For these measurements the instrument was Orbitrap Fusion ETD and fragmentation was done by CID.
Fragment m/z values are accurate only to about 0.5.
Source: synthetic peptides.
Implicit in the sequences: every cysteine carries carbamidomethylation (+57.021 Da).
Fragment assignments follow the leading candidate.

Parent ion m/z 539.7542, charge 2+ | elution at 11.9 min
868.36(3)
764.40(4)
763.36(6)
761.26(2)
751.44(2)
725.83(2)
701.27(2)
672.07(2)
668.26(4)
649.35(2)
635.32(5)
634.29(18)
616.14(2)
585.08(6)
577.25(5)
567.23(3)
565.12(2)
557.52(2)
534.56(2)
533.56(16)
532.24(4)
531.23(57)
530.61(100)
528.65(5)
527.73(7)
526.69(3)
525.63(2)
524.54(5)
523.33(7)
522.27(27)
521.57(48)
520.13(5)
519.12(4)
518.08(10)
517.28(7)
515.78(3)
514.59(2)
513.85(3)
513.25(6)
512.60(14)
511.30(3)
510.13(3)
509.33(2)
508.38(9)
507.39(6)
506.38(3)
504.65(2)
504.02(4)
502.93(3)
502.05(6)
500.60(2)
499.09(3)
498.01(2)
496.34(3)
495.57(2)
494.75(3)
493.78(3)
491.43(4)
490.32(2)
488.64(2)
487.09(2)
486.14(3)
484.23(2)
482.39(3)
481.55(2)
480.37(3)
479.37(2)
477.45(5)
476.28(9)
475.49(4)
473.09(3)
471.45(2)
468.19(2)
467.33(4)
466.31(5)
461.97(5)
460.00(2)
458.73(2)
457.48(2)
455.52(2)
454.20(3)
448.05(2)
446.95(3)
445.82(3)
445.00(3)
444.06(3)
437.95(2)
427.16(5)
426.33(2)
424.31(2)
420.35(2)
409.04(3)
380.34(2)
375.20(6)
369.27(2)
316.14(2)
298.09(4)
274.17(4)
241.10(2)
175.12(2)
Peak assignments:
y1 +R: 175.12
y2 +V: 274.17
y3 +T: 375.20
y4 +T: 476.28
y5 +T: 577.25
y6 +G: 634.29
y7 +E: 763.36
b3 +EGE: 316.14
b5 +EG: 502.05
b3-H2O: 298.09
b4-H2O: 427.16
parent-H2O 2+: 530.61
y6 isotope: 635.32
Peptide call: EGEEGTTTVR, probability 99%
Modified residues: none
Mass error: +0.0 ppm
Matched intensity: 29%
Backbone bonds with an ion: 7 of 9
Peptide ends: one end was not made by the enzyme